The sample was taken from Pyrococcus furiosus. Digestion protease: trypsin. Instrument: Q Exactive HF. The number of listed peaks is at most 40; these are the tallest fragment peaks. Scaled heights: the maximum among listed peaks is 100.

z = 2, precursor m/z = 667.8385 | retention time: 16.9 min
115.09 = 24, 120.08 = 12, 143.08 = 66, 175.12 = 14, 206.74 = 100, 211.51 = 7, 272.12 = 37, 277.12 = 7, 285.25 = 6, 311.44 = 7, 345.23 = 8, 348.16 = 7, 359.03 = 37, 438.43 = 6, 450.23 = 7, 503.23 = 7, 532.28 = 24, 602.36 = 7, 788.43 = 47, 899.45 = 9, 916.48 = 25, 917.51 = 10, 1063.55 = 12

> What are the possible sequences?
AAEFQGEKEAVR
Confidence: high

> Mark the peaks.
175.12 (y1) | 345.23 (y3) | 602.36 (y5) | 788.43 (y7) | 916.48 (y8) | 1063.55 (y9) | 532.28 (y9(2+)) | 143.08 (b2) | 272.12 (b3) | 899.45 (y8-NH3) | 450.23 (y8-NH3(2+)) | 115.09 (a2) | 277.12 (int EF) | 120.08 (imm F)

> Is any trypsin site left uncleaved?
The enzyme failed to cut after K8, giving a count of 1.

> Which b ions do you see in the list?
b2 and b3.

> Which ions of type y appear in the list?
y1, y3, y5, y7, y8 and y9.